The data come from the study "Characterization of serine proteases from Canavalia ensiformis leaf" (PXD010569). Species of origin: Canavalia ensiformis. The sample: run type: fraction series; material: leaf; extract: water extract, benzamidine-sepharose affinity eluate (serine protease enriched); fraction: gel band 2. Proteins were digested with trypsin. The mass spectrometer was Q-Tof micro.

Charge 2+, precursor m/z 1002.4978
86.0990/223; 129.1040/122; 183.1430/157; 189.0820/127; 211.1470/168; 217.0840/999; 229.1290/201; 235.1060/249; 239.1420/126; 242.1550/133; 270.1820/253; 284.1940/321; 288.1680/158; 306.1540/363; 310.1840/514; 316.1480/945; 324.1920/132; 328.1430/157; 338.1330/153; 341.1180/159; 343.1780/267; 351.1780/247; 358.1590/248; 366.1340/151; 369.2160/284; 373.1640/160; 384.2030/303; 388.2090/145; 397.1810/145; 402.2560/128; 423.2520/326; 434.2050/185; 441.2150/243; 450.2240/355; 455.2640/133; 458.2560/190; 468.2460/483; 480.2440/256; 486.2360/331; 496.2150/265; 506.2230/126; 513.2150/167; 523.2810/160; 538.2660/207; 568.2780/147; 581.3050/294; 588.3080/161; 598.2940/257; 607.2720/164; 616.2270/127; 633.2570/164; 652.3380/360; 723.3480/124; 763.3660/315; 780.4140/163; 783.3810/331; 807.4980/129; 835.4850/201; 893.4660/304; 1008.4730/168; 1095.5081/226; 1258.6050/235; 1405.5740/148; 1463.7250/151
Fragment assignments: imm. L/I (86.10), y1-H2O (129.10), b2 (217.08), int VLG (270.18), b3 (316.15), y3 (423.25), b5-H2O (468.25), int NDLY (506.22), y5 (652.34), y6-NH3 (763.37), y7 (893.47), y10 (1258.61)
ID: SEVLGLFYSDLQNDLYK - good, 90%
Mods: none
Calculated monoisotopic mass: 2002.9888 Da
Precursor error: -3.9 ppm
Intensity explained: 31%
Bonds covered: 6 of 16
From protein: glutamate synthase (ferredoxin) (VNO77_17006, A0AAN9LIB8)
Location: 283-299
Neutral mass: 2002.981 Da
Order not fixed by the main ion series: S1-E2, L4-F7, Y8-D10, L11-Q12, N13-D14, L15-K17